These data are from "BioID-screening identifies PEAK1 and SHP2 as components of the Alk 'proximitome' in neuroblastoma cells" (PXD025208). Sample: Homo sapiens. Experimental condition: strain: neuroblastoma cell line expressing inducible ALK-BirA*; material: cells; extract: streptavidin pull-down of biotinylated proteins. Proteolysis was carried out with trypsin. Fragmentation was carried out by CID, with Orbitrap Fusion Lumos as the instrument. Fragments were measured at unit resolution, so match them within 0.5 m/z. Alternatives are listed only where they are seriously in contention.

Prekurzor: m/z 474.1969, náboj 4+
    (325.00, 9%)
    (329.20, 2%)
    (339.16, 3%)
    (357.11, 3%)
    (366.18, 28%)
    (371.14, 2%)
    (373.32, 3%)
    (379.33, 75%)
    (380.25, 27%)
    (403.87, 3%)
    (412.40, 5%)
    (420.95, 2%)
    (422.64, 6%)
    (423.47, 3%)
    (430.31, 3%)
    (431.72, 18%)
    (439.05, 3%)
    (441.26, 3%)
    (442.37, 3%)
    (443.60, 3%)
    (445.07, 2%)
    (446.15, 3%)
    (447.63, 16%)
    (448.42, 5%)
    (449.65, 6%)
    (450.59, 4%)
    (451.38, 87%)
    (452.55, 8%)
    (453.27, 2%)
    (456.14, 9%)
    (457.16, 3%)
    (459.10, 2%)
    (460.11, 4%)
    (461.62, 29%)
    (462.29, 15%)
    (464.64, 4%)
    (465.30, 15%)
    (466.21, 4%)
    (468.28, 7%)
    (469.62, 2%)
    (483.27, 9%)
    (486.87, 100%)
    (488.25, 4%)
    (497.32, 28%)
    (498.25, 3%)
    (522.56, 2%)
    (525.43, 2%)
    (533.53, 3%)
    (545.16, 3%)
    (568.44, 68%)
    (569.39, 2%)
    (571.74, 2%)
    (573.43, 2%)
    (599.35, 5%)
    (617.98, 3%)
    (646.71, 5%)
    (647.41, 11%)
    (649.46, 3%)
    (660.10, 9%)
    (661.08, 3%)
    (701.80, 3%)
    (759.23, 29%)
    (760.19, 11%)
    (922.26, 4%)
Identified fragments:
- y3+, 329.20
- y8++, 451.38
- y9++, 486.87
- y9+++, 325.00
- y10++, 568.44
- b5+, 660.10
- b6+, 759.23
- b7+, 922.26
- b7++, 461.62
- b8++, 497.32
- y10+++ or y6++, 379.33
- b5+ isotope, 661.08
- b6+ isotope, 760.19
Rank 1: DC(mmts)HEEVYAGSHQYPGR
Chance of being right: 0.99
Calculated monoisotopic mass: 1892.7570 Da
Matched intensity: 61%
Bond coverage: 5 of 15
Protein's organism: Homo sapiens
Observed mass: 1892.758 Da